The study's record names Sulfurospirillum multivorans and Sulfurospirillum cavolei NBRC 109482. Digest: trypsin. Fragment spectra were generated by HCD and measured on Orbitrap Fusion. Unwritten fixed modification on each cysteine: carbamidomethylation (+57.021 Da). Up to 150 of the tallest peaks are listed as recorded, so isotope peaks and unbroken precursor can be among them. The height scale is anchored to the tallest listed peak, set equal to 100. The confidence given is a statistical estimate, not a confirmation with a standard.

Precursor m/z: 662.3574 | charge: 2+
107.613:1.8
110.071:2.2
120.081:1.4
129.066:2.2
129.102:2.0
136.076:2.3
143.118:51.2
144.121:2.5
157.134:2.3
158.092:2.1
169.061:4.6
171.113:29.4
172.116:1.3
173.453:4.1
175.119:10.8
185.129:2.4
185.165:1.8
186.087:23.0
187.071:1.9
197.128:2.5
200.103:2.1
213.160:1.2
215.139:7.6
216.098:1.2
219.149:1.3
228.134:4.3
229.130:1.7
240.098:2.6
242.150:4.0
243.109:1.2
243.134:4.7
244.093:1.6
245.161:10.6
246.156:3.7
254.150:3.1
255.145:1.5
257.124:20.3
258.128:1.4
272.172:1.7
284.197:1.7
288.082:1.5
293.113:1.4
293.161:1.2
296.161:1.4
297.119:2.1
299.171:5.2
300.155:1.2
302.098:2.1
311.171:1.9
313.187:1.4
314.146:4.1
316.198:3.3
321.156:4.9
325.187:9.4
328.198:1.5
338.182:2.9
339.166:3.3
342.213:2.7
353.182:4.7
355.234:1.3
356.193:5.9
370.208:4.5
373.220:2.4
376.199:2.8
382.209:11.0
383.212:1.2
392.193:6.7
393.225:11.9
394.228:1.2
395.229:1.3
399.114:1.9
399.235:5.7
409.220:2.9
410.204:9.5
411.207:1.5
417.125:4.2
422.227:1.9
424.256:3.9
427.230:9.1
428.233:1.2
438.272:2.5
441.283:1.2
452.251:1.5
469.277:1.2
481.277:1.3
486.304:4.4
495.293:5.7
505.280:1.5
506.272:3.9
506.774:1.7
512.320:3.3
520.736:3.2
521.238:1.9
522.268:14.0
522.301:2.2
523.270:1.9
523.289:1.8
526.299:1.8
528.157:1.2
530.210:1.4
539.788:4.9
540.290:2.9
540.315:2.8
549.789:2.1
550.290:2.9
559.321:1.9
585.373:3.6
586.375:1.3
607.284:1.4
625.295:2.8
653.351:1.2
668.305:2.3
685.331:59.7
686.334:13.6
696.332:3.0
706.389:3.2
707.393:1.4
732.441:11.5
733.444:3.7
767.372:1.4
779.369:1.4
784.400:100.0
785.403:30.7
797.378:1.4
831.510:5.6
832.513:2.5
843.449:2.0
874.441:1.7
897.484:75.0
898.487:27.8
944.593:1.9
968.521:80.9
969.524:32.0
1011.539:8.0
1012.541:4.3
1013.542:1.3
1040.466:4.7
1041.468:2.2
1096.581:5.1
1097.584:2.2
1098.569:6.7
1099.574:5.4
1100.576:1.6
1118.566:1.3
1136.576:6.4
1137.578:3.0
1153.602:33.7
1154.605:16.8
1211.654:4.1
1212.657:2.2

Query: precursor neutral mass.
From (m/z − 1.00728) × 2 we get 1322.700 Da.

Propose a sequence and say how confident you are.
GIGQAIVYEFAR
Confidence in the match: very high, 99%

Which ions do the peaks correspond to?
175.119 (y1), 246.156 (y2), 393.225 (y3), 522.268 (y4), 685.331 (y5), 784.400 (y6), 897.484 (y7), 968.521 (y8), 1096.581 (y9), 1153.602 (y10), 171.113 (b2), 228.134 (b3), 356.193 (b4), 427.230 (b5), 540.315 (b6), 158.092 (y1-NH3), 229.130 (y2-NH3), 376.199 (y3-NH3), 668.305 (y5-NH3), 767.372 (y6-NH3), 539.788 (y9-H2O++), 1136.576 (y10-NH3), 338.182 (b4-H2O), 339.166 (b4-NH3), 409.220 (b5-H2O), 410.204 (b5-NH3), 522.301 (b6-H2O), 523.289 (b6-NH3), 143.118 (a2), 328.198 (a4), 399.235 (a5), 512.320 (a6), 653.351 (precursor-H2O++), 157.134 (int(AI-CO)), 185.129 (int(AI)), 185.165 (int(IV-CO)), 186.087 (int(GQ)), 200.103 (int(QA)), 213.160 (int(IV)), 257.124 (int(GQA)), 284.197 (int(AIV)), 293.113 (int(YE)), 299.171 (int(IGQ)), 313.187 (int(QAI)), 370.208 (int(IGQA)), 120.081 (Imm-F), 136.076 (Imm-Y), 144.121 (a2 iso1), 172.116 (b2 iso1), 258.128 (int(GQA) iso1), 394.228 (y3 iso1), 411.207 (b5-NH3 iso1), 428.233 (b5 iso1), 523.270 (y4 iso1), 540.290 (y9-H2O++ iso1), 686.334 (y5 iso1), 785.403 (y6 iso1), 898.487 (y7 iso1), 969.524 (y8 iso1), 1097.584 (y9 iso1), 1137.578 (y10-NH3 iso1), 1154.605 (y10 iso1)

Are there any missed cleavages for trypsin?
Count: 0.

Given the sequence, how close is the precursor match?
Computed m/z 662.3564, giving +1.5 ppm error.

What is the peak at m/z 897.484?
The ion observed at m/z 897.484 is y7. It represents the last 7 residues (IVYEFAR), charge 1+.

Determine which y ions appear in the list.
y1, y2, y3, y4, y5, y6, y7, y8, y9 and y10.